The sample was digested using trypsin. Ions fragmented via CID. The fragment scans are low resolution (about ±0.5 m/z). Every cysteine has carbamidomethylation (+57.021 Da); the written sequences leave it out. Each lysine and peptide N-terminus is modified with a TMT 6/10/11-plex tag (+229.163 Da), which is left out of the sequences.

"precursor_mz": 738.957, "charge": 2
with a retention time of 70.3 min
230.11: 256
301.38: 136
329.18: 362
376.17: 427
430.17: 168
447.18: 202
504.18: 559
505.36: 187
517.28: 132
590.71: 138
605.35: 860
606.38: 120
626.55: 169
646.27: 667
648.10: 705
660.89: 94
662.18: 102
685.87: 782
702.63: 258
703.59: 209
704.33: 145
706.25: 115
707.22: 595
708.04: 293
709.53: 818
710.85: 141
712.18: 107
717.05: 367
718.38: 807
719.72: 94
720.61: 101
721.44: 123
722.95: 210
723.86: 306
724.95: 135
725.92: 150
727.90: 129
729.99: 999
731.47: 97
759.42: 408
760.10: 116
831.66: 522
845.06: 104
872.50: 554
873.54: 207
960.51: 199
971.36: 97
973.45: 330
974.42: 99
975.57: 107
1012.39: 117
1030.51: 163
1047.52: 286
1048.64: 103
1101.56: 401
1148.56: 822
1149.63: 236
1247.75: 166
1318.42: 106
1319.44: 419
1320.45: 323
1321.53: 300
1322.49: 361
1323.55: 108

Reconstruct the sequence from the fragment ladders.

The precursor has m/z 738.957 and charge 2+, which gives a neutral mass of 1475.899 Da.

y-ion ladder, read starting at the C-terminus, from H2O plus a proton (19.018):
y1 376.17: +357.15 = K(+229.16)
y2 447.18: +71.01 = A
y3 504.18: +57.00 = G
y4 605.35: +101.17 = T
y5 718.38: +113.03 = L/I
y6 831.66: +113.28 = L/I
y7 960.51: +128.85 = E
y8 1047.52: +87.01 = S
y9 1148.56: +101.04 = T
End of the y ladder to MH+: 328.35 = V with the terminal +229.16

b ladder, starting at 1.007 for a proton, read from the N-terminus:
b1 329.18: +328.17 = V with the terminal +229.16
b2 430.17: +100.99 = T
b3 517.28: +87.11 = S
b4 646.27: +128.99 = E
b5 759.42: +113.15 = L/I
b6 872.50: +113.08 = L/I
b7 973.45: +100.95 = T
b8 1030.51: +57.06 = G
b9 1101.56: +71.05 = A
Taking water and the last b ion from MH+ leaves 357.34 = K(+229.16)

For the matched peptide, VTSELLTGAK, the calculated mass is 1475.896 Da. These steps cannot tell L from I.

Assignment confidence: 99%
Assignments:
mz,ion
329.18,b1+
376.17,y1+
430.17,b2+
447.18,y2+
504.18,y3+
505.36,y3+ 13C
517.28,b3+
605.35,y4+
606.38,y4+ 13C
646.27,b4+
718.38,y5+
729.99,prec-H2O++
759.42,b5+
831.66,y6+
872.50,b6+
873.54,b6+ 13C
960.51,y7+
973.45,b7+
974.42,b7+ 13C
1030.51,b8+
1047.52,y8+
1048.64,y8+ 13C
1101.56,b9+
1148.56,y9+
1149.63,y9+ 13C